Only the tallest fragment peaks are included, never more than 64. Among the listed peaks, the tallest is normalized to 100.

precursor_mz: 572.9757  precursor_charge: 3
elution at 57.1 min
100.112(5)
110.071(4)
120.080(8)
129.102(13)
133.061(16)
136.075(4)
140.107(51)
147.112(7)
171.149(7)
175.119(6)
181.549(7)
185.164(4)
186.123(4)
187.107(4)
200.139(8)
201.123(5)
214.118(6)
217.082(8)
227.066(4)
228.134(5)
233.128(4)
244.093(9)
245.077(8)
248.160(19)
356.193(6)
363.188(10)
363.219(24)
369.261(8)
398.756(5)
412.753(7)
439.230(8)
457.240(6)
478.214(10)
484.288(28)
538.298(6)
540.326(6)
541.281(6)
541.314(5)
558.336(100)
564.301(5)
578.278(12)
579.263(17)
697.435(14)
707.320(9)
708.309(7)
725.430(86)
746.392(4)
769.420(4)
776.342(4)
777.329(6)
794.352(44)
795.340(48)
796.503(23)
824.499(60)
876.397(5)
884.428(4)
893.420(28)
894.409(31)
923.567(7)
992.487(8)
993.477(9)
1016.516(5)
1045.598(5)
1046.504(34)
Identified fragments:
- 147.112: y1
- 248.160: y2
- 363.188: y3
- 578.278: y5
- 707.320: y6
- 794.352: y7
- 893.420: y8
- 992.487: y9
- 369.261: b3
- 484.288: b4
- 541.314: b5
- 725.430: b6
- 363.219: b6++
- 824.499: b7
- 412.753: b7++
- 923.567: b8
- 129.102: y1-H2O
- 776.342: y7-H2O
- 777.329: y7-NH3
- 876.397: y8-NH3
- 697.435: a6
- 796.503: a7
- 187.107: VS internal
- 217.082: SE internal
Suggested sequence: RIVDGK[Propionyl]VVSETNDTK
Confidence: 90%
Calculated monoisotopic mass: 1715.9054 Da; Precursor error: -0.1 ppm; Intensity explained: 47%; Bonds covered: 11 of 14; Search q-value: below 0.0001; Protein match: Keratin, type I cytoskeletal 18 (KRT18, P05783); Location: 412-426; Measured neutral mass: 1715.905 Da

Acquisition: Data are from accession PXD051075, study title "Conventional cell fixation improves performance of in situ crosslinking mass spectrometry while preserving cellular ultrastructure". Species listed for the study: Escherichia coli and Homo sapiens. The protease used was trypsin. These are HCD spectra acquired on Orbitrap Eclipse.